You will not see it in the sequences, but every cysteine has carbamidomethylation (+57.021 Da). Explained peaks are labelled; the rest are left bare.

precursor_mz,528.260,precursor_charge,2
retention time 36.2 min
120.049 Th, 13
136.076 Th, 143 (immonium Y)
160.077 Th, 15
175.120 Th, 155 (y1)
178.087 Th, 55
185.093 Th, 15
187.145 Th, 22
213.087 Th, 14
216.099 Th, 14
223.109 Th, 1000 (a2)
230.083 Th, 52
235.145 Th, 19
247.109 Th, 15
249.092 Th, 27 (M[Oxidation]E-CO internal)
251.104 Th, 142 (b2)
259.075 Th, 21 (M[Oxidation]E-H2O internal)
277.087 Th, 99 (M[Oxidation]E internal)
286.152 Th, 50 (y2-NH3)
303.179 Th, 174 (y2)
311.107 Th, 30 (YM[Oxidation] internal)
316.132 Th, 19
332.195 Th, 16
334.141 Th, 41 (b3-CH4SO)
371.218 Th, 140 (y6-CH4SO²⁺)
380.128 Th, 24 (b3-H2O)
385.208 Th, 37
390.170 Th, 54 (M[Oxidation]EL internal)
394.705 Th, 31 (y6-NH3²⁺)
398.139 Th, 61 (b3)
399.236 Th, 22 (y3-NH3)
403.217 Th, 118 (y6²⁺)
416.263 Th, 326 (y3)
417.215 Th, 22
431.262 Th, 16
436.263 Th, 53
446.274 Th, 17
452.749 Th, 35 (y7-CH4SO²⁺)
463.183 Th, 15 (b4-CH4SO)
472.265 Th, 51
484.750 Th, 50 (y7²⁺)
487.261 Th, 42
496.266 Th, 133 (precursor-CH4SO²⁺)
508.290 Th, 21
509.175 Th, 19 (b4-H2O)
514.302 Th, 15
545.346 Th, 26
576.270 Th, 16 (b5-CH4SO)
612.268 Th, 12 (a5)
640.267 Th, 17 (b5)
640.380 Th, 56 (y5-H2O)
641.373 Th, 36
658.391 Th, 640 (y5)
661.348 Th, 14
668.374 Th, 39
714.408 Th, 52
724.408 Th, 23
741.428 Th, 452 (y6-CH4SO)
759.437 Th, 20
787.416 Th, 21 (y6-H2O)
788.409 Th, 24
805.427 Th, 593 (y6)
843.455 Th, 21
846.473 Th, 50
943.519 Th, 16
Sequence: SYM[Oxidation]ELLQR, 90%
Calculated mass: 1054.5117 Da; Share of listed intensity explained: 85%; Cleavages seen: 6 of 7; Stretches of unproven order: E4-L5

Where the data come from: The sample originates from Homo sapiens. Digestion was done with trypsin. The spectra were recorded with HCD fragmentation.